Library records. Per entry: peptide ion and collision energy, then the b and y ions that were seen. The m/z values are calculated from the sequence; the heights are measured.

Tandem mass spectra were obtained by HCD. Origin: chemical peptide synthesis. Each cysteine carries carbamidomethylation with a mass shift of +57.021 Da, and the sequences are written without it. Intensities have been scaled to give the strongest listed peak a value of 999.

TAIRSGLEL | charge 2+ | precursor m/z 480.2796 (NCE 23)
132.102 869 (y1)
173.092 210 (b2)
261.145 50 (y2)
374.229 50 (y3)
414.732 360 (b8++)
442.277 80 (b4)
586.331 50 (b6)
674.383 100 (y6)
699.415 549 (b7)
787.467 320 (y7)
828.457 999 (b8)

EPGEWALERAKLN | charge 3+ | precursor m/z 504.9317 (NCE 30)
133.061 120 (y1)
227.103 10 (b2)
246.145 100 (y2)
284.124 10 (b3)
301.193 20 (y5++)
365.714 80 (y6++)
374.240 20 (y3)
422.256 260 (y7++)
445.277 10 (y4)
457.775 879 (y8++)
550.814 999 (y9++)
601.378 30 (y5)
615.336 60 (y10++)
643.846 529 (y11++)
692.373 20 (y12++)
730.421 70 (y6)
843.505 90 (y7)
914.542 80 (y8)

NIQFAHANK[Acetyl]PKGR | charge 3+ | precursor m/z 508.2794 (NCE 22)
228.134 160 (b2)
356.193 70 (b3)
406.741 30 (y7++)
457.288 30 (y4)
475.270 110 (y8++)
503.261 40 (b4)
510.789 160 (y9++)
584.323 410 (y10++)
648.352 999 (y11++)
704.894 20 (y12++)

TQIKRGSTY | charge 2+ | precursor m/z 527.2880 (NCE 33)
182.081 130 (y1)
230.114 669 (b2)
283.129 90 (y2)
343.198 40 (b3)
386.227 40 (b7++)
412.735 120 (y7++)
436.751 100 (b8++)
476.764 100 (y8++)
583.283 160 (y5)
627.394 40 (b5)
684.415 10 (b6)
711.378 519 (y6)
771.447 60 (b7)
824.462 999 (y7)
872.495 20 (b8)
952.521 30 (y8)

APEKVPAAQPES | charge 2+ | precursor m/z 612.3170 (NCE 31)
106.050 20 (y1)
169.097 50 (b2)
235.092 50 (y2)
298.140 30 (b3)
332.145 999 (y3)
382.719 20 (b8++)
426.235 90 (b4)
446.748 100 (b9++)
460.204 20 (y4)
495.274 40 (b10++)
525.303 200 (b5)
559.796 50 (b11++)
576.798 40 (y11++)
622.356 20 (b6)
693.393 30 (b7)
699.331 90 (y7)
764.430 100 (b8)
892.489 639 (b9)
1055.537 30 (y10)

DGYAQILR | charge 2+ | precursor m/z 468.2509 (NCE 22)
173.056 70 (b2)
175.119 130 (y1)
265.176 20 (y4++)
288.203 180 (y2)
300.695 40 (y5++)
336.119 400 (b3)
382.227 290 (y6++)
401.287 270 (y3)
407.156 130 (b4)
410.737 30 (y7++)
529.346 509 (y4)
535.215 40 (b5)
600.383 999 (y5)
648.299 40 (b6)
761.383 10 (b7)
763.446 80 (y6)

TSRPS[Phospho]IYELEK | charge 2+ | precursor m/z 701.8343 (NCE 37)
147.113 999 (y1)
276.155 410 (y2)
345.188 709 (b3)
389.239 350 (y3)
518.282 110 (y4)
681.345 130 (y5)
885.387 290 (b7)
1014.429 490 (b8)

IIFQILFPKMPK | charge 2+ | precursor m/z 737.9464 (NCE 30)
147.113 90 (y1)
227.175 849 (b2)
244.166 599 (y2)
374.244 80 (b3)
375.206 90 (y3)
502.302 370 (b4)
503.301 190 (y4)
551.328 70 (y9++)
600.354 829 (y5)
615.386 390 (b5)
624.862 529 (y10++)
681.404 70 (y11++)
728.471 70 (b6)
747.422 579 (y6)
860.506 999 (y7)
875.539 80 (b7)
973.590 649 (y8)
1101.649 120 (y9)
1231.727 110 (b10)
1248.717 619 (y10)

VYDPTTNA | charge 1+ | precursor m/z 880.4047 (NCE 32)
204.098 120 (y2)
263.139 90 (b2)
305.146 230 (y3)
378.166 280 (b3)
406.193 70 (y4)
475.219 40 (b4)
503.246 999 (y5)
576.266 60 (b5)
618.273 120 (y6)
677.314 60 (b6)

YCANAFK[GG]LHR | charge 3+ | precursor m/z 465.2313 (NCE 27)
175.119 420 (y1)
213.135 50 (y3++)
312.178 330 (y2)
324.101 250 (b2)
407.738 140 (y5++)
425.262 340 (y3)
443.256 160 (y6++)
500.278 260 (y7++)
535.796 989 (y8++)
580.218 90 (b5)
615.812 999 (y9++)
667.400 340 (y4)
814.468 290 (y5)
885.505 190 (y6)
999.548 90 (y7)